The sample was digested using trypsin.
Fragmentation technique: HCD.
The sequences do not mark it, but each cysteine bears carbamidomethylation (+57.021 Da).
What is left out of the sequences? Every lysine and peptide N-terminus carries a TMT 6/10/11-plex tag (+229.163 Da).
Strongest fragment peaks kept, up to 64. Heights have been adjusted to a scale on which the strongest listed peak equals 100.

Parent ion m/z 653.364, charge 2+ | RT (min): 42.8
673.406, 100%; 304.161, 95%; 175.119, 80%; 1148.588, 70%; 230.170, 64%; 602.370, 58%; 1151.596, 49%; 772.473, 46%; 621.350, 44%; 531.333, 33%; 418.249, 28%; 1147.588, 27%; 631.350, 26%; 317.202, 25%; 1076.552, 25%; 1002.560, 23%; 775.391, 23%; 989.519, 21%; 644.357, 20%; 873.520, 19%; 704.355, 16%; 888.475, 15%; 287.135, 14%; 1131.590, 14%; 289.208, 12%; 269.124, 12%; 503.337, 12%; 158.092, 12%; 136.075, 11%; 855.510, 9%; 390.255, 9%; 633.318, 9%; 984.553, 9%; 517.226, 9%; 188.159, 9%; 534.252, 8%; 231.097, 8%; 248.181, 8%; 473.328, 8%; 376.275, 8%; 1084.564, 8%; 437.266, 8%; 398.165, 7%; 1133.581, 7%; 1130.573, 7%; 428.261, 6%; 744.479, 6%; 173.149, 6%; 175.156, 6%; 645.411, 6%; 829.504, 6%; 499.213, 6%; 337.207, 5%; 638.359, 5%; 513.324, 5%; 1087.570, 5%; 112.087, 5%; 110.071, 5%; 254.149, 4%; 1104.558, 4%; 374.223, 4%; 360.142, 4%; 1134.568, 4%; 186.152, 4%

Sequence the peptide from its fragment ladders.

Precursor m/z 653.364, charge 2+, neutral mass 1304.713 Da.

y ladder from the C-terminus, baseline water + proton = 19.018:
y1 175.119: +156.101 = R
y2 304.161: +129.042 = E
y4 534.252: +230.091 = tentatively E + T, or M + V, order unknown
y5 633.318: +99.066 = V
y6 704.355: +71.037 = A
y7 775.391: +71.036 = A
y8 888.475: +113.084 = L/I
y9 989.519: +101.044 = T
MH+ - last y ion: 316.20 = S with the terminal +229.16

b ions, from the N-terminus, starting at a proton (1.007):
b1 317.202: +316.195 = S with the terminal +229.16
b2 418.249: +101.047 = T
b3 531.333: +113.084 = L/I
b4 602.370: +71.037 = A
b5 673.406: +71.036 = A
b6 772.473: +99.067 = V
b7 873.520: +101.047 = T
b8 1002.560: +129.040 = E
MH+ less water exceeds the last b ion by 285.15, corresponding to tentatively E + R, or V + W, order unknown

The matched peptide reads STLAAVTEER and has a calculated mass of 1304.714 Da. The ladders do not distinguish L from I.

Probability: 0.99
Labelled peaks:
* 673.406 = b5
* 304.161 = y2
* 175.119 = y1
* 230.170 = tag ion
* 602.370 = b4
* 772.473 = b6
* 531.333 = b3
* 418.249 = b2
* 317.202 = b1
* 1002.560 = b8
* 775.391 = y7
* 989.519 = y9
* 644.357 = prec-H2O 2+
* 873.520 = b7
* 704.355 = y6
* 888.475 = y8
* 287.135 = y2-NH3
* 289.208 = a1
* 503.337 = a3
* 158.092 = y1-NH3
* 855.510 = b7-H2O
* 390.255 = a2
* 633.318 = y5
* 984.553 = b8-H2O
* 517.226 = y4-NH3
* 534.252 = y4
* 231.097 = int TE
* 744.479 = a6
* 645.411 = a5
* 513.324 = b3-H2O
* 112.087 = imm R-NH3
* 360.142 = int TEE